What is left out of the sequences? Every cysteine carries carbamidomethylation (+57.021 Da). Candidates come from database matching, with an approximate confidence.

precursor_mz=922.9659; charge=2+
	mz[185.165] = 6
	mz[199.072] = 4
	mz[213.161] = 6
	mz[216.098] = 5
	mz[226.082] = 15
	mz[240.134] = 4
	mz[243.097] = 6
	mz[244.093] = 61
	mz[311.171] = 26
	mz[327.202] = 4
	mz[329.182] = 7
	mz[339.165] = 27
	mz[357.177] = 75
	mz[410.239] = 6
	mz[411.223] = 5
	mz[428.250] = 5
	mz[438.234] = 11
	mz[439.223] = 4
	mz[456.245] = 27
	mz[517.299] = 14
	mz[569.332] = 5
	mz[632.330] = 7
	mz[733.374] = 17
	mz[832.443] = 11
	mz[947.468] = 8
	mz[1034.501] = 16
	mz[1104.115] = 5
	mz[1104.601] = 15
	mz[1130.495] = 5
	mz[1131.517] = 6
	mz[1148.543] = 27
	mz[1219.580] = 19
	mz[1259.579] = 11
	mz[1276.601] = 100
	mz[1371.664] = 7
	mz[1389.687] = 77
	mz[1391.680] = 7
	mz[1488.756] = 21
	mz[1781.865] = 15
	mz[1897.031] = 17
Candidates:
1. ENIVLGANSDVTDEQIK (0.99)
Formula: C77H129N21O31; Explained intensity: 84%; Cleavages seen: 12 of 16; Protein match: Leptomycin B resistance protein pmd1 (SMACR_02009, A0A8S8ZYI5); Position in protein: 1194-1210; Organism: Sordaria macrospora; Order not shown by the fragments: E1-N2, E14-K17
Peaks accounted for:
y12	1276.601
y13	1389.687
b3	357.177
b2	244.093
b4	456.245
b3-18	339.165
y10	1148.543
y14	1488.756
y11	1219.580
y6	733.374
y9	1034.501
b2-18	226.082
y4	517.299
y12-17	1259.579
b4-18	438.234
y7	832.443
y8	947.468
a3	329.182
y13-18	1371.664
y5	632.330
y10-17	1131.517
internal-IV	213.161
internal-IV-28	185.165
a2	216.098
a4	428.250
b5	569.332
internal-NIV	327.202
b4-17	439.223

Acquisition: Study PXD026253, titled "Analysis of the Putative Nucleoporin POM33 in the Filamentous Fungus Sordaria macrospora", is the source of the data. The sample was prepared from Sordaria macrospora. Sample details: material: mycelium; medium: biomalt maize medium (BMM), liquid; time: 3 days growth; extract: anti-TagRFP-T pulldown, in-gel tryptic digest. The enzyme used for digestion was trypsin. Source instrument: Q Exactive HF. Where isotope peaks gave a fragment's charge, it was converted to its singly charged m/z.